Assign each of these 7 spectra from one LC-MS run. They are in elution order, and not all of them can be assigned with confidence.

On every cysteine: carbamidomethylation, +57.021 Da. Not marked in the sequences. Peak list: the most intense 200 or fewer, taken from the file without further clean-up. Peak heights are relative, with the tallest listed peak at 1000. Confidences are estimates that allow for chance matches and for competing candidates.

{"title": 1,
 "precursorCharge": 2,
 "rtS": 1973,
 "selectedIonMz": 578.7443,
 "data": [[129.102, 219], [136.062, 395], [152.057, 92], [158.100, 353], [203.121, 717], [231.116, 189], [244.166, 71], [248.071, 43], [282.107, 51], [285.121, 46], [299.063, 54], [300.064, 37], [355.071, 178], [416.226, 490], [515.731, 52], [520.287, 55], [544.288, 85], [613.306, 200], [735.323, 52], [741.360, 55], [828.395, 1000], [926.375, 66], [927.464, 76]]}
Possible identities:
1) MVSQS[+79.9663]QPGSR: 95%
Modified residues: phosphorylation on S5
Calculated monoisotopic mass: 1155.4744 Da
Precursor error: -0.3 ppm
Organism: Homo sapiens
Peaks accounted for:
  416.23 y4
  544.29 y5 +Q
  926.38 y8 +SQS[+79.9663]
  231.12 b2 +MV
  613.31 y6-H3PO4
  741.36 y7-H3PO4
  828.40 y8-H3PO4
  927.46 y9-H3PO4
  203.12 a2

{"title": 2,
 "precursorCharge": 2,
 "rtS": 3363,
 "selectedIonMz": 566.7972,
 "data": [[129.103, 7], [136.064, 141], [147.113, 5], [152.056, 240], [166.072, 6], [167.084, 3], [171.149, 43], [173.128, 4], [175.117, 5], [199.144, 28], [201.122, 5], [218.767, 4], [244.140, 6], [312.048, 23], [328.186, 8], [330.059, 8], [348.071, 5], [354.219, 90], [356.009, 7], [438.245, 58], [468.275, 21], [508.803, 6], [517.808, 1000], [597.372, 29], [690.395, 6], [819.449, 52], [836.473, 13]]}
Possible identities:
1) VVELRPPS[+79.9663]R: 99%
Modified residues: phosphorylation on S8
Calculated monoisotopic mass: 1131.5802 Da
Precursor error: -0.3 ppm
Organism: Homo sapiens
Peaks accounted for:
  175.12 y1 +R
  199.14 b2 +VV
  328.19 b3 +E
  597.37 b5 +LR
  244.14 y2-H3PO4
  438.25 y4-H3PO4
  354.22 y6-H3PO4^2
  836.47 y7-H3PO4
  468.28 y8-H3PO4^2
  171.15 a2
  517.81 parent-H3PO4^2

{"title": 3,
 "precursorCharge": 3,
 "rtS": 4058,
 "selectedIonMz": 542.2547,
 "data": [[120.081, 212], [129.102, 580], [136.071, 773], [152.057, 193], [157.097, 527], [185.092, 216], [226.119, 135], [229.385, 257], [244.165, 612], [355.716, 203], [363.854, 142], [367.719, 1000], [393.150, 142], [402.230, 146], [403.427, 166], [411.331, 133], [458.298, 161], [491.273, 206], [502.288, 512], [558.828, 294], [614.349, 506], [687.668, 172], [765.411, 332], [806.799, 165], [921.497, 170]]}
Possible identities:
1) SPQLSLS[+79.9663]PRPAS[+79.9663]PK: 40%
2) SPQLS[+79.9663]LSPRPAS[+79.9663]PK: 15%
The doubt is over which residue is modified.
Peaks accounted for (first sequence):
  244.17 y2 +PK
  185.09 b2 +SP
  129.10 y1-H2O
  393.15 y3-H2O
  367.72 y7-H3PO4^2
  157.10 a2

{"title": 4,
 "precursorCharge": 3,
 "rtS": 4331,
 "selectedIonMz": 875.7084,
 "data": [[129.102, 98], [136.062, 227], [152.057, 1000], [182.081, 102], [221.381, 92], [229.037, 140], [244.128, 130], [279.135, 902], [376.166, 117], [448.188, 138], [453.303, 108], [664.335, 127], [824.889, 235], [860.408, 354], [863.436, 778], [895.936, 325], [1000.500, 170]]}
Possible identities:
1) TQS[+79.9663]S[+79.9663]ASLAASYAAQQHPQAAASYR: 15%
2) T[+79.9663]QSS[+79.9663]ASLAASYAAQQHPQAAASYR: 15%
3) T[+79.9663]QSSAS[+79.9663]LAASYAAQQHPQAAASYR: 15%
4) T[+79.9663]QS[+79.9663]SASLAASYAAQQHPQAAASYR: 15%
The doubt is over which residue is modified.
Peaks accounted for (first sequence):
  863.44 y8
  1000.50 y9 +H
  664.34 y12^2 +AQQ
  824.89 y15^2 +SYA
  860.41 y16^2 +A
  895.94 y17^2 +A

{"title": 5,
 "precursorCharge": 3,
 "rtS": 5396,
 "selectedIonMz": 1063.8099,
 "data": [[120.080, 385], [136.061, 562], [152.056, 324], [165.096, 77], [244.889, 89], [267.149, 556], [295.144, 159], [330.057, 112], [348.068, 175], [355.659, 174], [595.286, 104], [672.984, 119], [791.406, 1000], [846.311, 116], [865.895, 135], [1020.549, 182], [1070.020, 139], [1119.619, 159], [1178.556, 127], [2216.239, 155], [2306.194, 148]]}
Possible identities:
1) FFTTGSDSESESSLS[+79.9663]GEELVTKPVGGNYGK: 10%
2) FFTTGSDSESESS[+79.9663]LSGEELVTKPVGGNYGK: 10%
3) FFTTGSDSESES[+79.9663]SLSGEELVTKPVGGNYGK: 10%
4) FFTTGSDS[+79.9663]ESESSLSGEELVTKPVGGNYGK: 10%
The doubt is over which residue is modified.
Peaks accounted for (first sequence):
  595.29 y6
  791.41 y8 +PV
  1020.55 y10 +TK
  1119.62 y11 +V
  295.14 b2 +FF
  267.15 a2
  120.08 imm(F)

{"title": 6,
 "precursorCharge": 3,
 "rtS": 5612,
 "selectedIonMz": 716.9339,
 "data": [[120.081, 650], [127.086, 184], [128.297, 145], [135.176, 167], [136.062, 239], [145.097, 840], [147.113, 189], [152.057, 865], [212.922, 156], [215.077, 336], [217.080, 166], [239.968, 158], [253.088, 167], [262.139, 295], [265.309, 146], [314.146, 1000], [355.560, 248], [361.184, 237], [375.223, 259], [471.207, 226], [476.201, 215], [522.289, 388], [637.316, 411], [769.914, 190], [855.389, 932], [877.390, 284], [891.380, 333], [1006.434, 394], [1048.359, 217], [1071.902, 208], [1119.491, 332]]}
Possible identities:
1) ATS[+79.9663]SHFSAS[+79.9663]EESMDFLDK: 10%
2) AT[+79.9663]SSHFSAS[+79.9663]EESMDFLDK: 10%
3) ATS[+79.9663]SHFS[+79.9663]ASEESMDFLDK: 10%
4) AT[+79.9663]SSHFS[+79.9663]ASEESMDFLDK: 10%
The doubt is over which residue is modified.
Peaks accounted for (first sequence):
  147.11 y1 +K
  262.14 y2 +D
  375.22 y3 +L
  522.29 y4 +F
  637.32 y5 +D
  855.39 y7 +SM
  145.10 a2
  120.08 imm(F)

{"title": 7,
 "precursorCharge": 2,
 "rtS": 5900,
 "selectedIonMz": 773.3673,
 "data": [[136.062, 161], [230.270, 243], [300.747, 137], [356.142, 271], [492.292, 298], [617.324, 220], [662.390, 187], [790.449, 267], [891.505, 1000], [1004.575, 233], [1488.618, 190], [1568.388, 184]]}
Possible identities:
1) AS[+79.9663]DTSLTQGIVAFR: 50%
2) ASDT[+79.9663]SLTQGIVAFR: 20%
3) ASDTS[+79.9663]LTQGIVAFR: 20%
The doubt is over which residue is modified.
Organism: Homo sapiens
Peaks accounted for (first sequence):
  492.29 y4
  662.39 y6 +GI
  790.45 y7 +Q
  891.51 y8 +T
  1004.58 y9 +L

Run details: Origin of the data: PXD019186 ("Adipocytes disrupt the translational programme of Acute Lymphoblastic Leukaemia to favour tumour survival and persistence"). The sample comes from Homo sapiens. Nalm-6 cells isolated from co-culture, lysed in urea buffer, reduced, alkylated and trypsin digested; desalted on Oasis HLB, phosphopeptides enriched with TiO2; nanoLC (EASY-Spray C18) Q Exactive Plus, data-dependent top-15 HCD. Sample details: strain: Nalm-6; material: leukaemia cells isolated from co-culture; health: acute lymphoblastic leukaemia; medium: RPMI 1640 with 10% FBS; extract: phosphopeptides (TiO2 enrichment). The enzyme used for digestion was trypsin.